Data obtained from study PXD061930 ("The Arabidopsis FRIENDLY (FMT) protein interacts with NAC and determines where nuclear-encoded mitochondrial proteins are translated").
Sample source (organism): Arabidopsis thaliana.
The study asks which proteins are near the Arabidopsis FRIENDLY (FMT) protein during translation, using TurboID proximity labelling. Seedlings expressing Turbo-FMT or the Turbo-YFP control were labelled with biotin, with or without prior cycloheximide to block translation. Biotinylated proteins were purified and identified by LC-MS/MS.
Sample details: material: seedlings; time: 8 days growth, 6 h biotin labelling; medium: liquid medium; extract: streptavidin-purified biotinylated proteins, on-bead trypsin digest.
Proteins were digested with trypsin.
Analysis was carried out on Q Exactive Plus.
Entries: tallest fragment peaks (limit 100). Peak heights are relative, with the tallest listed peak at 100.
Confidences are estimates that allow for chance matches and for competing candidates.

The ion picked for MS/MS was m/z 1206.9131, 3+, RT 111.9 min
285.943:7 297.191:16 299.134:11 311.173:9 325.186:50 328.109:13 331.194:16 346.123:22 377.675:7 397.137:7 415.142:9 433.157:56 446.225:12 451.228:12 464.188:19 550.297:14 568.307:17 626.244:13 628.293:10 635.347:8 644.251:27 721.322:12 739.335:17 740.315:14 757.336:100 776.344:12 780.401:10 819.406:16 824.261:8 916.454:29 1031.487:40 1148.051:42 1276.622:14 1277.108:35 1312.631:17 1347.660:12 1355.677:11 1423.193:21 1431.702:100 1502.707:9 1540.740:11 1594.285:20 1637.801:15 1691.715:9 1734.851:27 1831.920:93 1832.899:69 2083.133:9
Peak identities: 331.19 is y3, 446.23 is y4, 776.34 is y8, 1540.74 is y16, 1637.80 is y17, 819.41 is y17^2, 1734.85 is y18, 1831.92 is y19, 916.45 is y19^2, 1148.05 is y23^2, 1276.62 is y26^2, 1347.66 is y28^2, 1431.70 is y30^2, 346.12 is b3, 433.16 is b4, 644.25 is b6, 757.34 is b7, 1423.19 is y30-NH3^2, 328.11 is b3-H2O, 415.14 is b4-H2O, 626.24 is b6-H2O, 739.34 is b7-H2O, 740.32 is b7-NH3, 1031.49 is b21-NH3^2, 299.13 is int(SPN), 311.17 is int(PAAA), 325.19 is int(PNL), 464.19 is int(PDNH)
Peptide call: (ac)-SSESPNLPAAAGTVPDNHPPPPPVVTAAEAGSDDSPK
Confidence: 90%
Modified residues: acetylation on the N-terminus | Molecular formula: C155H240N42O58 | Calculated monoisotopic mass: 3617.7122 Da | Precursor error: +1.5 ppm | Intensity explained: 73% | Cleavages seen: 14 of 36 | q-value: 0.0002 | Organism: Arabidopsis thaliana | Neutral mass: 3617.717 Da | Order not fixed by the main ion series: S1-E3, P5-N6, P8-A9, G12-V14, P15-H18, P22-E29, A30-D33, S35-K37